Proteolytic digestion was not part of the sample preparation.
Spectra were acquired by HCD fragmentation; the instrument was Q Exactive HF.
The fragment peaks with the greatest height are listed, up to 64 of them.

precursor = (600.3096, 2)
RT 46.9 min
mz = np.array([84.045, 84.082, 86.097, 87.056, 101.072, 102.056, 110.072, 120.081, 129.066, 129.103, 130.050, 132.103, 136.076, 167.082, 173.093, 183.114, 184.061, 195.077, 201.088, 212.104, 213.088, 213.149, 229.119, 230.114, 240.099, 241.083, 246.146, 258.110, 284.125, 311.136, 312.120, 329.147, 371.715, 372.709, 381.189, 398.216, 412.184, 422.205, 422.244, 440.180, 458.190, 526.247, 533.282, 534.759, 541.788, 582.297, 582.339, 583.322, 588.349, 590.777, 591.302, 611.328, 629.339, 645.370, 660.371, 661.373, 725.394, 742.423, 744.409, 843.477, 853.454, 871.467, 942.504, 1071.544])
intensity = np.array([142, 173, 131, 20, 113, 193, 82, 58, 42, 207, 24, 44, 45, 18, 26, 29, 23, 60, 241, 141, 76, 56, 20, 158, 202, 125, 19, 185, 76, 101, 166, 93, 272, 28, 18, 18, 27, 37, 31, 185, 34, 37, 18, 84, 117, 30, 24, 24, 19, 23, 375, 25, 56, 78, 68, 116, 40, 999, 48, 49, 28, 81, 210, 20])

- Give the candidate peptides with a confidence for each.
  QEAEPGSRVNL
Assignment confidence: almost certain

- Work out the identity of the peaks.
  84.045: Imm-E-H2O
86.097: Imm-L/I
87.056: Imm-N
101.072: a1
102.056: Imm-E
132.103: y1
173.093: internal EA-CO
201.088: internal EA
229.119: y2-NH3
230.114: a2
240.099: b2-H2O
241.083: b2-NH3
246.146: y2
258.110: b2
284.125: internal EPG
311.136: b3-H2O
312.120: b3-NH3
329.147: b3
371.715: y7²⁺
398.216: internal PGSR
440.180: b4-H2O
458.190: b4
526.247: b10-NH3²⁺
534.759: b10²⁺
588.349: y5
591.302: prec-H2O²⁺
611.328: internal PGSRVN
645.370: y6
725.394: y7-NH3
742.423: y7
853.454: y8-H2O
871.467: y8
942.504: y9
1071.544: y10

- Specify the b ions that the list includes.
  b2, b3, b4 and b10.

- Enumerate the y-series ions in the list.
  y1, y2, y5, y6, y7, y8, y9 and y10.

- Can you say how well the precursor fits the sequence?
  The calculated m/z equals 600.3044; accordingly, the error equals +8.7 ppm.